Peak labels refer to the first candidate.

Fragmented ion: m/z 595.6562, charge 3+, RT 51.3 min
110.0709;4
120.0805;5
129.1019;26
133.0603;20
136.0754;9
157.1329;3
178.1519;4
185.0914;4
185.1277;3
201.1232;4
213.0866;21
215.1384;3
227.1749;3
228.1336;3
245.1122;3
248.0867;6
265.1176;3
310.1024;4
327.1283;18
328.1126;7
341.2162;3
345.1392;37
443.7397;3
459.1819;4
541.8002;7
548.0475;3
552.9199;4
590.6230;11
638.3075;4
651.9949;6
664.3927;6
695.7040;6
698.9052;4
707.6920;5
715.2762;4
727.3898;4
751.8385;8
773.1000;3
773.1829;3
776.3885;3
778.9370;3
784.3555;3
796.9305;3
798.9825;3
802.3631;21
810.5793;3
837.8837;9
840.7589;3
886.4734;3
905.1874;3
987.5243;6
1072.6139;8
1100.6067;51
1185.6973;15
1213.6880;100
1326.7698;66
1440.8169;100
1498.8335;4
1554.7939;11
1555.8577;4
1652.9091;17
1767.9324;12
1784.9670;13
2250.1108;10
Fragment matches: 1440.8169 = b12+, 1213.6880 = b10+, 1326.7698 = b11+, 1100.6067 = b9+, 345.1392 = y3+, 213.0866 = internal-PD, 133.0603 = y1+, 327.1283 = y3-H2O+, 1652.9091 = b14+, 1185.6973 = a10+, 136.0754 = immonium Y, 1072.6139 = a9+, 541.8002 = b9-H2O++, 328.1126 = y3-NH3+, 248.0867 = y2+, 987.5243 = b8+, 185.0914 = internal-PD-CO, 459.1819 = y4+, 110.0709 = immonium H, 228.1336 = b4-H2O++, 265.1176 = internal-YT, 227.1749 = internal-LI, 215.1384 = internal-TL, 443.7397 = b7++, 886.4734 = b7+, 341.2162 = internal-ILN
Likeliest peptide: DKKTHLYTLILNPDN
Confidence: 98%
Modifications: none
Intensity explained: 69%
Backbone bonds with an ion: 8 of 14
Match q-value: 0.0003
From protein: Calnexin (CANX, A7Z066)
Taxon: Bos taurus
Measured neutral mass: 1783.947 Da

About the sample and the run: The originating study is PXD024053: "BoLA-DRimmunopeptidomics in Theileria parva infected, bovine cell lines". Sample origin: Bos taurus. Immunopeptidomics of Theileria parva-infected bovine lymphocyte cell lines with defined BoLA genotypes, to identify parasite peptides presented by BoLA-I and BoLA-DR as candidate T-cell antigens. These runs hold BoLA-DR (ILA-21) eluted peptides from individual cell lines, split into pooled odd and even HPLC fractions. Cell lysis, BoLA-I depletion then BoLA-DR immunoaffinity capture (ILA-21), acid elution, RP-HPLC fractionation with odd/even pooling; nanoLC-MS/MS on PepMap C18, HCD top20 on Orbitrap Fusion Lumos or Q Exactive HF-X. Data were acquired on peptides that had not been treated with a protease.